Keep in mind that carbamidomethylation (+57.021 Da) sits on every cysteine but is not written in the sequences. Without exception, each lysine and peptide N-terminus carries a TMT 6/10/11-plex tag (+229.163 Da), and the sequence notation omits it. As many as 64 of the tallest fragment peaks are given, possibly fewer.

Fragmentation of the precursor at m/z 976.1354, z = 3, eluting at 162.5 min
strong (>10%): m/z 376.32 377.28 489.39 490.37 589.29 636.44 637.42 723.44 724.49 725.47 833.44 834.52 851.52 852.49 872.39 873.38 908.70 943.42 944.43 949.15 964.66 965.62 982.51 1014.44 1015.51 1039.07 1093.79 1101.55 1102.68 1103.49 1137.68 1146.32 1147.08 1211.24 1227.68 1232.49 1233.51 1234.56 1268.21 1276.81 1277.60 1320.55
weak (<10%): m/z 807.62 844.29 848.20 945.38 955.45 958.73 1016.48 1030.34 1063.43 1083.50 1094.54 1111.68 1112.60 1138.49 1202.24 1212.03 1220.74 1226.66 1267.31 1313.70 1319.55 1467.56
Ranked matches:
  EDDPGEAASMSM(+15.99)FSDFLQSFLK (fairly high, 90%)
  EDDPGEAASM(+15.99)SMFSDFLQSFLK (very low, 10%)
Localization is not certain.
Theoretical neutral mass: 2925.3818 Da
Mass error: +0.9 ppm
Explained intensity: 57%
Bond coverage: 16 of 21
Protein match: Nuclear pore complex protein Nup107 (NUP107, P57740)
Protein positions: 143-164
Neutral mass: 2925.384 Da
Order not shown by the fragments: E1-D3, P4-E6, M12-F13
Assignments (best match):
376.32 → y1
377.28 → y1 M+1
489.39 → y2
490.37 → y2 M+1
589.29 → b3
636.44 → y3
637.42 → y3 M+1
723.44 → y4
724.49 → y4 M+1
807.62 → b13^2
833.44 → y5-18
834.52 → y5-17
848.20 → y12^2
851.52 → y5
852.49 → y5 M+1
872.39 → b6
908.70 → b15^2
943.42 → b7
944.43 → b7 M+1
964.66 → y6
965.62 → y6 M+1
1014.44 → b8
1015.51 → b8 M+1
1101.55 → b9
1102.68 → b18^2
1111.68 → y7
1146.32 → b19^2
1226.66 → y8
1232.49 → b10
1233.51 → b10 M+1
1267.31 → b21-18^2
1313.70 → y9
1319.55 → b11

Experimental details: Sample organism: Homo sapiens. The sample: fraction: 18. Enzymatic digestion was performed using trypsin. Fragmentation by CID; spectra measured on Orbitrap Fusion Lumos. Expect fragment mass errors of up to 0.5 m/z.